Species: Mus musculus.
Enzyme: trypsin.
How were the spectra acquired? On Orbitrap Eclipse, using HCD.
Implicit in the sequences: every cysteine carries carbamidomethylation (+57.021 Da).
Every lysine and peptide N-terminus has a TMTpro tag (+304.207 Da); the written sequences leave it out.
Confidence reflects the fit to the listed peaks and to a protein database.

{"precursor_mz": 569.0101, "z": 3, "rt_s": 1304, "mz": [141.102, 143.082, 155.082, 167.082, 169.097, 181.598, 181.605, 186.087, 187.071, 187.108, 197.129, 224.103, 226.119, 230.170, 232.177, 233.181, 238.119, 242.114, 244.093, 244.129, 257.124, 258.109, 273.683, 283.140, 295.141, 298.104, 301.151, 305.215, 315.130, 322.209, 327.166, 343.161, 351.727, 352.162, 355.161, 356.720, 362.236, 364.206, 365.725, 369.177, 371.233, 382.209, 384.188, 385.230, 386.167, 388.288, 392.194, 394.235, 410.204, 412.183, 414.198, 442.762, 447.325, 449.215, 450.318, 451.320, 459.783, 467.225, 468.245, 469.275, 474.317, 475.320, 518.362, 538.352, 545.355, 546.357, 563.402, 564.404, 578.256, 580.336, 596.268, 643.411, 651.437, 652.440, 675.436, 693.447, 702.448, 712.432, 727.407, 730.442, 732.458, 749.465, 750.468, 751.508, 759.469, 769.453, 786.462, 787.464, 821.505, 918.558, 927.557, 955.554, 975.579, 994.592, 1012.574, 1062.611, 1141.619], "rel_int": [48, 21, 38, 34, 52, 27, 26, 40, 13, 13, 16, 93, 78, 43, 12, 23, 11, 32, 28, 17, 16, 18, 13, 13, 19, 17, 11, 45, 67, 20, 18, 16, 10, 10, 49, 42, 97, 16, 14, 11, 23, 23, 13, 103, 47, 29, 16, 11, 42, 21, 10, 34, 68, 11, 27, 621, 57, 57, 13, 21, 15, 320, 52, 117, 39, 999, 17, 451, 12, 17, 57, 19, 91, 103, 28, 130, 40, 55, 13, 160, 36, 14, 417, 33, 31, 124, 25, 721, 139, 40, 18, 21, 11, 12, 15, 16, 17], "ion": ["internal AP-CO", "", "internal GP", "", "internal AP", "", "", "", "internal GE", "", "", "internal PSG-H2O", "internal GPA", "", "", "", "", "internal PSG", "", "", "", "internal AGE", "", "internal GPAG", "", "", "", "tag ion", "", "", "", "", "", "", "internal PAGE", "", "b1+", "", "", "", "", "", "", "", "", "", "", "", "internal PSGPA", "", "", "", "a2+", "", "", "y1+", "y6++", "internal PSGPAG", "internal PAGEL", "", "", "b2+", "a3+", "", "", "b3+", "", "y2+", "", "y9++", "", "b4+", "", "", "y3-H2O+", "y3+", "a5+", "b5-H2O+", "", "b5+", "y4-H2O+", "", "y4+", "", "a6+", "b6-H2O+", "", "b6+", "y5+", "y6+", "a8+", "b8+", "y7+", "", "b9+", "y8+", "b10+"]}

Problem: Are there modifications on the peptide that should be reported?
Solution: Negative.

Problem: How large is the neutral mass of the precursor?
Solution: 1704.008 Da, i.e. (m/z − 1.00728) × 3.

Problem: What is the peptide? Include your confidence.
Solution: GIAPSGPAGELK [99%]

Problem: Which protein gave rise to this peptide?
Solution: Nucleobindin-2 (Nucb2, P81117), residues 404 to 415.

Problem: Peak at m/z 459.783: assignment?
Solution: The ion observed at m/z 459.783 is y6++. It represents the last 6 residues (PAGELK), charge 2+.